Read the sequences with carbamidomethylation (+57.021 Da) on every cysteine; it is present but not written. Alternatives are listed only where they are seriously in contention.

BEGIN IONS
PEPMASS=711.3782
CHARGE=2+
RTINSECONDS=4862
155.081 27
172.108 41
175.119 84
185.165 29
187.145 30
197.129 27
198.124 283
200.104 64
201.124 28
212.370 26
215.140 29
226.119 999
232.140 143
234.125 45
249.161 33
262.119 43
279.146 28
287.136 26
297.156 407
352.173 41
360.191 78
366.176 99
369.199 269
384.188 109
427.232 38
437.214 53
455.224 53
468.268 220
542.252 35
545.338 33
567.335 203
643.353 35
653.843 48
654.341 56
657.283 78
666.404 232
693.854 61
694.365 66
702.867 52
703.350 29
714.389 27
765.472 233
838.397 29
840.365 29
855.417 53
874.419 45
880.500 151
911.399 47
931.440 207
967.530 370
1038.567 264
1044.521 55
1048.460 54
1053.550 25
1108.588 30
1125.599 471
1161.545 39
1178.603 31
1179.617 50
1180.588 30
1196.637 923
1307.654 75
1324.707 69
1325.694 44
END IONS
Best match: PQASASDVVVVHGR
Assignment confidence: confident
Mods: none
Mass error: -0.3 ppm
Backbone bonds with an ion: 13 of 13
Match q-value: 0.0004
Precursor neutral mass: 1420.742 Da
Termini: one end was not made by the enzyme
Residues whose order the peaks leave open: none
Peak annotations: 172.108 is int. QA-CO; 175.119 is y1; 198.124 is a2; 200.104 is int. QA; 226.119 is b2; 232.140 is y2; 279.146 is b3-H2O; 287.136 is int. QAS; 297.156 is b3; 352.173 is y3-NH3; 366.176 is b4-H2O; 369.199 is y3; 384.188 is b4; 427.232 is a5; 437.214 is b5-H2O; 455.224 is b5; 468.268 is y4; 542.252 is b6; 567.335 is y5; 653.843 is y13-H2O²⁺; 654.341 is y13-NH3²⁺; 657.283 is b7; 666.404 is y6; 702.867 is precursor-NH3²⁺; 765.472 is y7; 838.397 is b9-NH3; 855.417 is b9; 880.500 is y8; 967.530 is y9; 1038.567 is y10; 1053.550 is b11; 1125.599 is y11; 1179.617 is y12-NH3; 1196.637 is y12; 1324.707 is y13

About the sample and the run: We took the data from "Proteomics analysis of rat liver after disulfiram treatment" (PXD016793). This sample is of Rattus norvegicus origin. The sample: strain: Sprague-Dawley; material: liver; treatment: none (standard diet alone); dose: 0 mg/kg body weight; medium: standard diet; time: 12 weeks. Peptides were produced with trypsin as the protease. Instrument and fragmentation method: Q Exactive, HCD.